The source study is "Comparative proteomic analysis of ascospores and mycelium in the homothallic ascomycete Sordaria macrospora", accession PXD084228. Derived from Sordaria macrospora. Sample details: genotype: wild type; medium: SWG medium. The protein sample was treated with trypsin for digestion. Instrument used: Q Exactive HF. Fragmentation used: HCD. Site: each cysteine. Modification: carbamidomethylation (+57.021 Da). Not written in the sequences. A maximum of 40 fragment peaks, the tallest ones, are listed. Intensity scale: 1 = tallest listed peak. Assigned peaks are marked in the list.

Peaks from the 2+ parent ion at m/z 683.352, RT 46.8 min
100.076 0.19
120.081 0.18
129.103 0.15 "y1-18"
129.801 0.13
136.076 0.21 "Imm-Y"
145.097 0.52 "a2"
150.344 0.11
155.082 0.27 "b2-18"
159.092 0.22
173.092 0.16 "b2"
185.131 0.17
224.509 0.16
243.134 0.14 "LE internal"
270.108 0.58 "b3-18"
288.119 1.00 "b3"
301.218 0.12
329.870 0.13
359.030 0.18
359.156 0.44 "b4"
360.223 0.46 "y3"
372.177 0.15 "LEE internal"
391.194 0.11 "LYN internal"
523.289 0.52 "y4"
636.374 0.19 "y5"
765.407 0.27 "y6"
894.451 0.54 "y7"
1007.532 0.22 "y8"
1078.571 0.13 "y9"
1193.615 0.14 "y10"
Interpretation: ATDALEELYNVK - 99%
Elemental formula: C60H96N14O22
Monoisotopic mass: 1364.6824 Da
Intensity explained: 79%
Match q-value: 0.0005
From protein: Nucleoprotein TPR/MLP1 domain-containing protein (SMACR_00642, A0A8S8ZY40)
Observed mass: 1364.689 Da
Residues the ladder does not order: A1-T2, N10-K12